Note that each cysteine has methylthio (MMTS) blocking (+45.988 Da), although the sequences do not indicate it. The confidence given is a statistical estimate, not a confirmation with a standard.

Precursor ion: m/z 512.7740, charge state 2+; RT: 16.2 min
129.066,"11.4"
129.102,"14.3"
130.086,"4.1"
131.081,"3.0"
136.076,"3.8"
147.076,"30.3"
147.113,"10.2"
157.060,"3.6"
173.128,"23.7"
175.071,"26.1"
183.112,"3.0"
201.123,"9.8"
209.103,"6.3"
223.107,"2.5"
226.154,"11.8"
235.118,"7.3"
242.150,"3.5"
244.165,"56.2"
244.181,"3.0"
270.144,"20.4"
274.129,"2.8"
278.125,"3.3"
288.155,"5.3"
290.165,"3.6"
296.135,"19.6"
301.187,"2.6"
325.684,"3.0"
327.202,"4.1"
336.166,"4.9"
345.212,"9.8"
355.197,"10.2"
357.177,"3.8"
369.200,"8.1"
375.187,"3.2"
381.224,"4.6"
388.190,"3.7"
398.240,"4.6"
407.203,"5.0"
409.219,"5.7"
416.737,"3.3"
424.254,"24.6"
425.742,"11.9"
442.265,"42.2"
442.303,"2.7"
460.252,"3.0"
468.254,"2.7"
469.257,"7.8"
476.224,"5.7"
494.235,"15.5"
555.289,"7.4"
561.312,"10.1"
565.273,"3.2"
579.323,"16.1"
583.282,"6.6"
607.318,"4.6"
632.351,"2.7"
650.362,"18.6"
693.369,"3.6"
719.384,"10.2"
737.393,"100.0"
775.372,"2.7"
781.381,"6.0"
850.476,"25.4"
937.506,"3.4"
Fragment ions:
y(1): 147.113
y(2): 244.165
y(3): 345.212
y(4): 442.265
y(5): 579.323
y(5)^2+: 290.165
y(6): 650.362
y(6)^2+: 325.684
y(7): 737.393
y(7)^2+: 369.200
y(8): 850.476
y(8)^2+: 425.742
y(9): 937.506
y(9)^2+: 469.257
b(2): 175.071
b(3): 288.155
b(4): 375.187
b(6): 583.282
b(8): 781.381
y(1)-H2O: 129.102
y(1)-NH3: 130.086
y(2)-H2O: 226.154
y(3)-H2O: 327.202
y(4)-H2O: 424.254
y(5)-H2O: 561.312
y(6)-H2O: 632.351
y(7)-H2O: 719.384
y(8)-H2O^2+: 416.737
y(9)-H2O^2+: 460.252
b(2)-H2O: 157.060
b(3)-H2O: 270.144
b(4)-H2O: 357.177
b(6)-H2O: 565.273
a(2): 147.076
a(6): 555.289
internal SI-CO: 173.128
internal SI-H2O: 183.112
internal SI: 201.123
internal AH: 209.103
internal HP: 235.118
internal SAH-H2O: 278.125
internal SAH: 296.135
internal HPT: 336.166
internal AHPT: 407.203
internal ISAH: 409.219
Match: SSISAHPTPK (prob. 0.99)
Modifications: none
Elemental formula: C44H73N13O15
Theoretical neutral mass: 1023.5349 Da
Share of listed intensity explained: 87%
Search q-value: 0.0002
Protein match: dynamin GTPase (AXG93_1838s1110, A0A176WGT2)
Position in protein: 810-819
Taxon: Marchantia polymorpha
Measured neutral mass: 1023.533 Da
Residues whose order the peaks leave open: none

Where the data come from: Sampled organism(s): Marchantia polymorpha. Digestion enzyme: trypsin. Spectra were acquired by HCD fragmentation; the instrument was Orbitrap Exploris 480.